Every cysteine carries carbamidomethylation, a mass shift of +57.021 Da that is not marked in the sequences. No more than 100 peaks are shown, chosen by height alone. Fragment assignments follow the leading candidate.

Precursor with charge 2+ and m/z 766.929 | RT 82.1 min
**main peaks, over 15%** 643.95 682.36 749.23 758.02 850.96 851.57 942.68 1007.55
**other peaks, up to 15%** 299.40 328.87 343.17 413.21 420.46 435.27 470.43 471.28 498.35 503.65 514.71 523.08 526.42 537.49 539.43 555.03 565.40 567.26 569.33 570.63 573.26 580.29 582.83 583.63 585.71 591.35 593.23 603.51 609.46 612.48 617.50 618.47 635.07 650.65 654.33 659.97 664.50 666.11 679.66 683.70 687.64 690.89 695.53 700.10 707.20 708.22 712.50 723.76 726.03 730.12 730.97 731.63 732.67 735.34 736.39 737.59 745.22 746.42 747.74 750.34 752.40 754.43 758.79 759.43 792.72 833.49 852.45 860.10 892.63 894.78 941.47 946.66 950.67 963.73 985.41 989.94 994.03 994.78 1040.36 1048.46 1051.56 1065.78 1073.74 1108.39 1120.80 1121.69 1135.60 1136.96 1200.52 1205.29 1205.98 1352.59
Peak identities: 539.43 y(4), 754.43 y(7), 851.57 y(8), 950.67 y(9), 1007.55 y(10), 1120.80 y(11), 413.21 b(4), 526.42 b(5), 682.36 b(7), 994.78 b(11), 609.46 y(5)-17, 565.40 b(6)-18, 664.50 b(7)-18, 498.35 a(5), 758.02 parent-18^2, 852.45 y(8)+i, 1121.69 y(11)+i
Best candidate: DALLLGVPAGSNPFR[+6.0201] [high]
Molecular formula: C63[13C]6H111N19O20
Backbone bonds with an ion: 6 of 14
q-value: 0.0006
Organism: Mus musculus
Residues whose order the peaks leave open: D1-L4, A9-S11, N12-R15

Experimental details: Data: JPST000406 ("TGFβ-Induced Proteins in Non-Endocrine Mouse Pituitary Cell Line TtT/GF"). The sample under study is from Mus musculus. Sample details: strain: TtT/GF; material: cultured cells; silac mix: vehicle (light) and SB431542 TGFβ receptor I inhibitor (heavy); fraction: fraction 23. The digestion used trypsin. The data come from LTQ Orbitrap. Expect fragment mass errors of up to 0.5 m/z.